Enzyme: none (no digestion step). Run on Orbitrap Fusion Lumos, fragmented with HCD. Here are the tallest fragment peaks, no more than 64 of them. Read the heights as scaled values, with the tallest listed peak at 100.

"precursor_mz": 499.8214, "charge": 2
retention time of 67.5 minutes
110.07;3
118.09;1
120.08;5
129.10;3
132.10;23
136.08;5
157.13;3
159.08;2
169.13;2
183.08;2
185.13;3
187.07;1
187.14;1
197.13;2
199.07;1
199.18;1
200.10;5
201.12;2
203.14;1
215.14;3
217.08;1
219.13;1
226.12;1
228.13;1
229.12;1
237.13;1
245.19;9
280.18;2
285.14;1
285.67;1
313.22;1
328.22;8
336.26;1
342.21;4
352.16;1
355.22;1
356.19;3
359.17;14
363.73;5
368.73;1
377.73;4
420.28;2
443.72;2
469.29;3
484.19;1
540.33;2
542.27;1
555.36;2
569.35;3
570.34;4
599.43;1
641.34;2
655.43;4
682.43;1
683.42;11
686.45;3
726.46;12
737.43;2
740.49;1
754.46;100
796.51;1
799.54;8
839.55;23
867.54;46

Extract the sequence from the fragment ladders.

The 2+ precursor at m/z 499.8214 corresponds to a neutral mass of 997.628 Da.

y ions read from the C-terminal end; the starting point is water plus a proton (19.018):
y1 132.10: +113.08 = L/I
y2 245.19: +113.09 = L/I
y 686.45: +441.26 = residues left unassigned
y 799.54: +113.09 = L/I
MH+ exceeds the last y ion by 199.10, corresponding to maybe A + Q; order not shown

Reading the b ions from the N-terminus, with a proton (1.007) as the start:
b2 200.10: +199.09 = maybe A + Q; order not shown
b4 469.29: +269.19 = maybe L/I + R; order not shown
b5 570.34: +101.05 = T
b6 683.42: +113.08 = L/I
b7 754.46: +71.04 = A
b8 867.54: +113.08 = L/I
Taking water and the last b ion from MH+ leaves 113.08 = L/I

From b 469.29, y 686.45 and the neutral mass: 156.10 = R

The steps fix (199.09 Da)LRTLALL, where a mass stands for residues that they leave open. Any L could be I.

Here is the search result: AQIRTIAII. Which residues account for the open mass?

199.09 Da is AQ, whose residues add up to 199.096.
Whole peptide: calculated 997.628 Da, measured 997.628.

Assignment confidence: secure, 99%
What each peak is:
132.10,y1
157.13,internal IA-28
183.08,b2-17
185.13,internal IA
187.14,internal TI-28
197.13,internal TI-18
200.10,b2
215.14,internal TI
245.19,y2
285.67,b5^2+
342.21,b6^2+
368.73,b7-18^2+
377.73,b7^2+
469.29,b4
570.34,b5
655.43,a6
683.42,b6
686.45,y6
726.46,a7
737.43,b7-17
754.46,b7
799.54,y7
839.55,a8
867.54,b8